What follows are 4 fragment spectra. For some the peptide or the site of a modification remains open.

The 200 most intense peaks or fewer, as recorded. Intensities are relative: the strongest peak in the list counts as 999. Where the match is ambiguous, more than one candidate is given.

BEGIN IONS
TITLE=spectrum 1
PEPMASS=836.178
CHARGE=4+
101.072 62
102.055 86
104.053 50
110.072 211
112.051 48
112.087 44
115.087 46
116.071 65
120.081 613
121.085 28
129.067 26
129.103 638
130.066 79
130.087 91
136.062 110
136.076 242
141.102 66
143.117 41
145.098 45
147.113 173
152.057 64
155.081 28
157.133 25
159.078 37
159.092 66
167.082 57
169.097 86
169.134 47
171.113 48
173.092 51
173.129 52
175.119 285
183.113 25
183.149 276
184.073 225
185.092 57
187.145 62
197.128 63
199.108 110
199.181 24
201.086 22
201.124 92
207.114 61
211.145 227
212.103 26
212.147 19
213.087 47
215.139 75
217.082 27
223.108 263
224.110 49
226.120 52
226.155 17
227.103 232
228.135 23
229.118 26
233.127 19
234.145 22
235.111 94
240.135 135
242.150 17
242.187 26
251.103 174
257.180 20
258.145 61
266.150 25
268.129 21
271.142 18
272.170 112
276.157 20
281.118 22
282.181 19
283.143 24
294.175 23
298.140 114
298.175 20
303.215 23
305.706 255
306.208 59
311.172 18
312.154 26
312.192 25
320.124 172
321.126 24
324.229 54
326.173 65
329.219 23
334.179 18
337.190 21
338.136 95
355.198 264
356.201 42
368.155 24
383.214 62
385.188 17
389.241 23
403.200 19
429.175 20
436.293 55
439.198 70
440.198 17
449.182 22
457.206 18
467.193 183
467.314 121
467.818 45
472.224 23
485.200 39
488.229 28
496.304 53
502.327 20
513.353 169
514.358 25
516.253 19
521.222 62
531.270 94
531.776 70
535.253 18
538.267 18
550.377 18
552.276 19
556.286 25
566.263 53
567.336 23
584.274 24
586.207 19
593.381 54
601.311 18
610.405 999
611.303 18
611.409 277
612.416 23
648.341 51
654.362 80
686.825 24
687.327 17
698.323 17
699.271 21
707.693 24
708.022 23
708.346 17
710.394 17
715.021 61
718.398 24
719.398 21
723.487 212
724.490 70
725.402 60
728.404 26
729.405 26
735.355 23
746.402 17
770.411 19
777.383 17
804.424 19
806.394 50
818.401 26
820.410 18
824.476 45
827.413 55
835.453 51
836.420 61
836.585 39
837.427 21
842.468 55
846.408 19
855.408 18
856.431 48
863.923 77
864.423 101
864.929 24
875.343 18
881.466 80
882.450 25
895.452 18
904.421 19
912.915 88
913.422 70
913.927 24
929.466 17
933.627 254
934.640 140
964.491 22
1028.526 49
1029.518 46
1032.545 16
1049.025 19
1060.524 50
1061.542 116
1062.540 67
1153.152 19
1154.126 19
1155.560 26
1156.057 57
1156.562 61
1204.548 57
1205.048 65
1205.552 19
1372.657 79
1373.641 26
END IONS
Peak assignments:
| m/z | ion |
|---|---|
| 175.12 | y(1) +R |
| 303.22 | y(2) +K |
| 513.35 | y(4) +PL |
| 257.18 | y(4)²⁺ |
| 610.41 | y(5) +P |
| 305.71 | y(5)²⁺ |
| 723.49 | y(6) +L |
| 933.63 | y(8) +PL |
| 467.31 | y(8)²⁺ |
| 601.31 | y(16)³⁺ |
| 251.10 | b(2) +SY |
| 338.14 | b(3) +S |
| 485.20 | b(4) +F |
| 584.27 | b(5) +V |
| 770.41 | b(14)²⁺ |
| 1204.55 | b(22)²⁺ |
| 593.38 | y(5)-NH3 |
| 1153.15 | y(22)-H3PO4²⁺ |
| 320.12 | b(3)-H2O |
| 467.19 | b(4)-H2O |
| 566.26 | b(5)-H2O |
| 1155.56 | b(22)-H3PO4²⁺ |
| 223.11 | a(2) |
| 457.21 | a(4) |
| 312.15 | internal VDP |
| 324.23 | internal PLL |
| 326.17 | internal VPE |
| 334.18 | internal SFV |
| 337.19 | internal PEK-H2O |
| 355.20 | internal PEK |
| 436.29 | internal PPLK |
| 102.06 | imm(E) |
| 112.09 | imm(R-NH3) |
| 120.08 | imm(F) |
| 136.08 | imm(Y) |
| 121.09 | imm(F) 13C |
| 224.11 | a(2) 13C |
| 306.21 | y(5)²⁺ 13C |
| 321.13 | b(3)-H2O 13C |
| 356.20 | internal PEK 13C |
| 467.82 | y(8)²⁺ 13C |
| 514.36 | y(4) 13C |
| 611.41 | y(5) 13C |
| 612.42 | y(5) 13C2 |
| 724.49 | y(6) 13C |
| 1156.06 | b(22)-H3PO4²⁺ 13C |
| 1156.56 | b(22)-H3PO4²⁺ 13C2 |
| 1205.05 | b(22)²⁺ 13C |
| 1205.55 | b(22)²⁺ 13C2 |
First choice: SYSFVPEKPPGPPRGSVDS[Phospho]EVDPLLPPLKR isolated at M+1
Estimated confidence: tentative, 45%
Other candidates: SYSFVPEKPPGPPRGS[Phospho]VDSEVDPLLPPLKR isolated at M+1, doubtful, 35%; SYS[Phospho]FVPEKPPGPPRGSVDSEVDPLLPPLKR isolated at M+1, doubtful, 5%

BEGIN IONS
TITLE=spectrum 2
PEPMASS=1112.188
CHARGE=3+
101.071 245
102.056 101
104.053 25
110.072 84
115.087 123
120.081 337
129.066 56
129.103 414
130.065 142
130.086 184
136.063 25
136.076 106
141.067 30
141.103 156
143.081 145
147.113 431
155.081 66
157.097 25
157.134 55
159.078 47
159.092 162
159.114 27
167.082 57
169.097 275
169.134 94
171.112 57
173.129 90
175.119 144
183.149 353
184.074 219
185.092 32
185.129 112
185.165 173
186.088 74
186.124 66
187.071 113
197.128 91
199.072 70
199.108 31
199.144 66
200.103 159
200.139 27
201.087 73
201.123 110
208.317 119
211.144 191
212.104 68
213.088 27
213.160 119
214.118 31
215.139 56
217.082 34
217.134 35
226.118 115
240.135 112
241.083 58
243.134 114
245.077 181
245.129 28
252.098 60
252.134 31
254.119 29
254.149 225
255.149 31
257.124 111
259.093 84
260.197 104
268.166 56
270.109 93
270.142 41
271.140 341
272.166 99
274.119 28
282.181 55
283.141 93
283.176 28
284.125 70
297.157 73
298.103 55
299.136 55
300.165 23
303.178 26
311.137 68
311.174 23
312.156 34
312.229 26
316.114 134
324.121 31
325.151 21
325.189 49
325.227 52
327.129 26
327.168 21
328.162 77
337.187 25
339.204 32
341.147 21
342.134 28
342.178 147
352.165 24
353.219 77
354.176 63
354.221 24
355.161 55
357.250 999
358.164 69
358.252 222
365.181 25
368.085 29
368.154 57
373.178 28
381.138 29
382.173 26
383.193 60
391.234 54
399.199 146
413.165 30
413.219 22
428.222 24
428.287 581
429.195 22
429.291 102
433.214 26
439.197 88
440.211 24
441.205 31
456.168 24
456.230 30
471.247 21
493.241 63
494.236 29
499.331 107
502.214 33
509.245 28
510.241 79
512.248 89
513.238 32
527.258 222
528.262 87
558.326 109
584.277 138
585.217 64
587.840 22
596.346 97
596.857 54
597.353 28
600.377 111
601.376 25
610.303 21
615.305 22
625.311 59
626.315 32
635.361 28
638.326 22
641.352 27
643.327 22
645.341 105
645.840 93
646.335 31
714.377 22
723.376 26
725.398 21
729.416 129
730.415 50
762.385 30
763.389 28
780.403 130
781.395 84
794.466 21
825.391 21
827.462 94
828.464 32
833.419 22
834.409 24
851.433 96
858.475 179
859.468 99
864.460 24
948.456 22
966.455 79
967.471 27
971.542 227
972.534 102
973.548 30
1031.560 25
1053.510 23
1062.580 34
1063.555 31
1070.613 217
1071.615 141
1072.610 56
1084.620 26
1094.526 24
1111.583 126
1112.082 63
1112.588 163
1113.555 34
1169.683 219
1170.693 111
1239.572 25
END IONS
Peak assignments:
| m/z | ion |
|---|---|
| 147.11 | y(1) +K |
| 260.20 | y(2) +I |
| 357.25 | y(3) +P |
| 428.29 | y(4) +A |
| 600.38 | y(6) +TA |
| 729.42 | y(7) +E |
| 971.54 | y(9) +IE |
| 1070.61 | y(10) +V |
| 1169.68 | y(11) +V |
| 143.08 | b(2) +AA |
| 271.14 | b(3) +Q |
| 342.18 | b(4) +A |
| 399.20 | b(5) +G |
| 527.26 | b(6) +Q |
| 584.28 | b(7) +G |
| 780.40 | b(9) +PV |
| 851.43 | b(10) +A |
| 966.46 | b(11) +D |
| 1239.57 | b(13) +SW |
| 129.10 | y(1)-H2O |
| 130.09 | y(1)-NH3 |
| 325.15 | b(4)-NH3 |
| 382.17 | b(5)-NH3 |
| 509.25 | b(6)-H2O |
| 762.39 | b(9)-H2O |
| 833.42 | b(10)-H2O |
| 834.41 | b(10)-NH3 |
| 948.46 | b(11)-H2O |
| 115.09 | a(2) |
| 240.14 | internal AAP |
| 254.15 | internal GPV |
| 257.12 | internal QAG |
| 268.17 | internal PVA |
| 282.18 | internal API |
| 283.14 | internal QGP |
| 298.10 | internal EAD-H2O |
| 312.23 | internal IVV |
| 316.11 | internal EAD |
| 325.19 | internal GPVA |
| 328.16 | internal AQAG |
| 353.22 | internal AAPI |
| 358.16 | internal DEI |
| 368.09 | internal ES[Phospho]A |
| 383.19 | internal PVAD |
| 429.20 | internal ADEI |
| 471.25 | internal VIEE |
| 101.07 | imm(Q) |
| 102.06 | imm(E) |
| 159.09 | imm(W) |
| 354.22 | internal AAPI 13C |
| 358.25 | y(3) 13C |
| 429.29 | y(4) 13C |
| 528.26 | b(6) 13C |
| 601.38 | y(6) 13C |
| 730.42 | y(7) 13C |
| 763.39 | b(9)-H2O 13C |
| 1071.62 | y(10) 13C |
| 1072.61 | y(10) 13C2 |
| 1170.69 | y(11) 13C |
First choice: AAQAGQGPVADSWES[Phospho]AEADEIVVIEETAAPIK isolated at M+2
Estimated confidence: tentative, 55%
Other candidates: AAQAGQGPVADS[Phospho]WESAEADEIVVIEETAAPIK isolated at M+2, tentative, 45%

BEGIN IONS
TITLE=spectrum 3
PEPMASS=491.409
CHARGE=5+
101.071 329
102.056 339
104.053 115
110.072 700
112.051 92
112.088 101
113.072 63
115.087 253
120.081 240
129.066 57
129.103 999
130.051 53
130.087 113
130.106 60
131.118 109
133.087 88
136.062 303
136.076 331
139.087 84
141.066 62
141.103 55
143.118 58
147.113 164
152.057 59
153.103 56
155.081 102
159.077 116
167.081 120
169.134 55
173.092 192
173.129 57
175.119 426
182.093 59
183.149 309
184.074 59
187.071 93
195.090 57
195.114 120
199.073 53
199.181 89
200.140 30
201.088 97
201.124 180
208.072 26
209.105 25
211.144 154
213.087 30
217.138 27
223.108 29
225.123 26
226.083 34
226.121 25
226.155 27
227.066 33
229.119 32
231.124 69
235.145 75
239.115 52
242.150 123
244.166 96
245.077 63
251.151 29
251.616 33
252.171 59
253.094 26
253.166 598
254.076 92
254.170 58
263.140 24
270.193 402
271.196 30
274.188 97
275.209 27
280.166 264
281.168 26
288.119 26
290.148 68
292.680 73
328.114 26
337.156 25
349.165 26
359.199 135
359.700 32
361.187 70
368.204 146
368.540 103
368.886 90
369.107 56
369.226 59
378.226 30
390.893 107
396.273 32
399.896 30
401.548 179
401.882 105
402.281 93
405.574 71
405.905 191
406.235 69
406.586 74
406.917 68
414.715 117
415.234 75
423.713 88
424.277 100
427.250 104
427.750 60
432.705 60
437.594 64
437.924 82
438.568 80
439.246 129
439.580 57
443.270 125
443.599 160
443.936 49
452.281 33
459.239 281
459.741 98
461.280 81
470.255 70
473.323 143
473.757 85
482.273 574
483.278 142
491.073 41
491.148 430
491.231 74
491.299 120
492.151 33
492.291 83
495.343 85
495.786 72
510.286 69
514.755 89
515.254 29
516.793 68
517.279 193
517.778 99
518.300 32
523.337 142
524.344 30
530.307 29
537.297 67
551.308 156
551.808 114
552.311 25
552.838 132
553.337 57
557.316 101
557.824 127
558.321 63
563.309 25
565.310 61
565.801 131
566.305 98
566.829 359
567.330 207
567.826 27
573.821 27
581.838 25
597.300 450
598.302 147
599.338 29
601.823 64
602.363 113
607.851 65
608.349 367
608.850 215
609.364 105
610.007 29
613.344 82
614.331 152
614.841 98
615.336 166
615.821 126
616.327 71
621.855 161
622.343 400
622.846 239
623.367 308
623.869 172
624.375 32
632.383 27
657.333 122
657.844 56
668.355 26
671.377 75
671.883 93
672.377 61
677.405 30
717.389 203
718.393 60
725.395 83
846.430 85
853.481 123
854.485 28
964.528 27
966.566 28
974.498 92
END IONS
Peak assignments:
| m/z | ion |
|---|---|
| 175.12 | y(1) +R |
| 274.19 | y(2) +V |
| 402.28 | y(3) +K |
| 473.32 | y(4) +A |
| 602.36 | y(5) +E |
| 717.39 | y(6) +D |
| 359.20 | y(6)²⁺ |
| 846.43 | y(7) +E |
| 459.24 | y(8)²⁺ +A |
| 432.71 | b(8)²⁺ |
| 292.68 | y(5)-H2O²⁺ |
| 414.72 | y(7)-H2O²⁺ |
| 514.76 | y(9)-H2O²⁺ |
| 229.12 | b(4)-NH3²⁺ |
| 337.16 | b(6)-NH3²⁺ |
| 102.06 | imm(E) |
| 110.07 | imm(H) |
| 112.09 | imm(R-NH3) |
| 359.70 | y(6)²⁺ 13C |
| 459.74 | y(8)²⁺ 13C |
| 515.25 | y(9)-H2O²⁺ 13C |
| 718.39 | y(6) 13C |
First choice: KHHAESSSSS[Phospho]DDGEAEDEAKVR isolated at M+2
Estimated confidence: doubtful, 20%
Other candidates: KHHAESSSS[Phospho]SDDGEAEDEAKVR isolated at M+2, doubtful, 20%; KHHAESSS[Phospho]SSDDGEAEDEAKVR isolated at M+2, doubtful, 20%; KHHAESS[Phospho]SSSDDGEAEDEAKVR isolated at M+2, doubtful, 15%

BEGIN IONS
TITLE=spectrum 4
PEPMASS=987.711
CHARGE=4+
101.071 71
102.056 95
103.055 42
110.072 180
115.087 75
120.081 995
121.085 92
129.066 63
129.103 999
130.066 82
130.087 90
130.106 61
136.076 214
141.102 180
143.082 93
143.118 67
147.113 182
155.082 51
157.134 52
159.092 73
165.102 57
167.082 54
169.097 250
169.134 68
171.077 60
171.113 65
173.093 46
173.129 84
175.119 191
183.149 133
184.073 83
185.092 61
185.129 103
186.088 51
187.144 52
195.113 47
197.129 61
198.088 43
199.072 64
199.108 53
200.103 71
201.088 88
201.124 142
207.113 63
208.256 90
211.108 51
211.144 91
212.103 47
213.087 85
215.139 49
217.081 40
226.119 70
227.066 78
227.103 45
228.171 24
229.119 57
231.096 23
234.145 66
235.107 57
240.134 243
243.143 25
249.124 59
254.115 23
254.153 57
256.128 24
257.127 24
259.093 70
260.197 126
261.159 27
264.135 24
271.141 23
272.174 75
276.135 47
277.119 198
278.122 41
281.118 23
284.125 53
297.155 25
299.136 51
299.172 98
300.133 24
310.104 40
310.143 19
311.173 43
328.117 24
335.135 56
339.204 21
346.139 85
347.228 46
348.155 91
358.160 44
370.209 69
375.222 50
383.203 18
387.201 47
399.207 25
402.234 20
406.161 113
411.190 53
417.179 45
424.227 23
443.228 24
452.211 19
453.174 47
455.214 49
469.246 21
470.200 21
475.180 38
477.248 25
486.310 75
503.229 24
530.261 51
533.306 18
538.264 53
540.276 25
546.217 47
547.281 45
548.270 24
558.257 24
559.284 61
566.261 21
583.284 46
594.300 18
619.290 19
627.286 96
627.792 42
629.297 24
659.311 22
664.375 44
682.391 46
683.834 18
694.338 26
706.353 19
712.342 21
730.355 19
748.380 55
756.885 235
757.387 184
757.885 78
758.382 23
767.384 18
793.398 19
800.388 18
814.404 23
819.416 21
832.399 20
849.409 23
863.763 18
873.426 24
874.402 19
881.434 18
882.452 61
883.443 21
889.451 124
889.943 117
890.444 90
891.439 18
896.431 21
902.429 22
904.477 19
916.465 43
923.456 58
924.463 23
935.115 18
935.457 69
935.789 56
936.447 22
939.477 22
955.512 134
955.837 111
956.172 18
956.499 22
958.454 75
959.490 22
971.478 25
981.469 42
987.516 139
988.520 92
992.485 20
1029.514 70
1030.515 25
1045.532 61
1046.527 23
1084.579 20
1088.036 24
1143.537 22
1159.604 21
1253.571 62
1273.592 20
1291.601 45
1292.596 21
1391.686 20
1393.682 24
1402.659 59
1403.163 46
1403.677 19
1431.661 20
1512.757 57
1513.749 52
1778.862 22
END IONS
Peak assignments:
| m/z | ion |
|---|---|
| 147.11 | y(1) +K |
| 260.20 | y(2) +L |
| 375.22 | y(3) +D |
| 694.34 | y(6) +FGD |
| 1512.76 | y(12) |
| 756.89 | y(12)²⁺ |
| 814.40 | y(13)²⁺ +D |
| 923.46 | y(15)²⁺ +AF |
| 1088.04 | y(18)²⁺ +TLD |
| 935.12 | y(24)³⁺ |
| 129.07 | b(2) +AG |
| 129.10 | y(1)-H2O |
| 130.09 | y(1)-NH3 |
| 748.38 | y(12)-NH3²⁺ |
| 198.09 | b(3)-H3PO4 |
| 299.14 | b(4)-H3PO4 |
| 470.20 | b(6)-H3PO4 |
| 583.28 | b(7)-H3PO4 |
| 101.07 | a(2) |
| 335.14 | internal NGY |
| 348.16 | internal EFA |
| 411.19 | internal PPSE |
| 558.26 | internal PPSEF |
| 629.30 | internal PPSEFA |
| 102.06 | imm(E) |
| 110.07 | imm(H) |
| 120.08 | imm(F) |
| 136.08 | imm(Y) |
| 159.09 | imm(W) |
| 121.09 | imm(F) 13C |
| 130.11 | y(1)-H2O 13C |
| 757.39 | y(12)²⁺ 13C |
| 757.89 | y(12)²⁺ 13C2 |
| 758.38 | y(12)²⁺ 13C3 |
| 935.46 | y(24)³⁺ 13C |
| 935.79 | y(24)³⁺ 13C2 |
| 1513.75 | y(12) 13C |
First choice: AGS[Phospho]TNGINGYKPPSEFATLDAFDPLWREHFGDDLK isolated at M+2
Estimated confidence: doubtful, 25%
Other candidates: AGST[Phospho]NGINGYKPPSEFATLDAFDPLWREHFGDDLK isolated at M+2, doubtful, 15%; AGSTNGINGY[Phospho]KPPSEFATLDAFDPLWREHFGDDLK isolated at M+2, doubtful, 15%; AGSTNGINGYKPPS[Phospho]EFATLDAFDPLWREHFGDDLK isolated at M+2, doubtful, 15%

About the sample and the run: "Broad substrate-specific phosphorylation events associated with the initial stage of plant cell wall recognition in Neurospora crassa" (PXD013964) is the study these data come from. The sample originates from Neurospora crassa. Conditions of this sample: strain: FGSC 2489; genotype: wild type; medium: Vogel's salts, pre-grown on 2% sucrose; treatment: D-galacturonic acid + L-rhamnose; dose: 1 mM each; time: 2 minute; extract: IMAC phosphopeptide enrichment. The digesting enzyme was trypsin. The data come from Q Exactive.